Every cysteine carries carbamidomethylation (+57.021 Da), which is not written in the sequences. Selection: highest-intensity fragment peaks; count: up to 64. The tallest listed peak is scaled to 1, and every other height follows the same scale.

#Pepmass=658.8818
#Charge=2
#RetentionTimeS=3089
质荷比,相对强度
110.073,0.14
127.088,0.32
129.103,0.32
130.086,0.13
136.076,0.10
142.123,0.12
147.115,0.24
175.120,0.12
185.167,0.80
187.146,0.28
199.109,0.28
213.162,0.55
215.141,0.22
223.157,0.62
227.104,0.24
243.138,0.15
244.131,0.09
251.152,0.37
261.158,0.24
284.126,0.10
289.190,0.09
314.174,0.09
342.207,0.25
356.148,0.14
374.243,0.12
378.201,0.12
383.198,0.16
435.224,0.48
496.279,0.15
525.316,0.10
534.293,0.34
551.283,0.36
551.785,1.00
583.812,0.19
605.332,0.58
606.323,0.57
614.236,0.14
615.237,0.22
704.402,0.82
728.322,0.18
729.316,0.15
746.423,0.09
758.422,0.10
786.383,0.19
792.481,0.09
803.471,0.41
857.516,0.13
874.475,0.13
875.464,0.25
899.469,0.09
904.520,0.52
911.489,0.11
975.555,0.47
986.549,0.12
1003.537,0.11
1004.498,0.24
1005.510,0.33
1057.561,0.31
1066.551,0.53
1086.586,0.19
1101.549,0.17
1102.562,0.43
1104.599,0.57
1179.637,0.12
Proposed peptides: {"VLQ(+0.98)ATVVAVGSGSK": 0.99}
Mods: deamidation on Q3
Precursor error: +10.9 ppm
Matched intensity: 41%
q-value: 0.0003
Protein: 10 kDa heat shock protein, mitochondrial (HSPE1, P61604)
Protein positions: 41-54
Taxon: Homo sapiens
Neutral mass: 1315.749 Da
Peak annotations: 704.402 y8, 185.167 a2, 605.332 y7, 1104.599 y12, 213.162 b2, 904.520 y10, 435.224 y5, 975.555 y11, 803.471 y9, 534.293 y6, 129.103 y1-H2O, 342.207 b3, 147.115 y1, 1086.586 y12-H2O, 496.279 b5-H2O, 130.086 y1-NH3, 378.201 y4, 244.131 internal-VGS, 314.174 internal-LQ(+0.98)A

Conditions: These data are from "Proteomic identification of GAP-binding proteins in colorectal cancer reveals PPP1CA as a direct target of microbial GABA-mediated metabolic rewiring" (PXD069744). The material is from Homo sapiens. Conditions of this sample: strain: RKO; material: cell lysate; health: colorectal cancer; treatment: vehicle (DMSO). Protein cleavage by trypsin. Fragmentation by HCD; spectra measured on Orbitrap Fusion Lumos.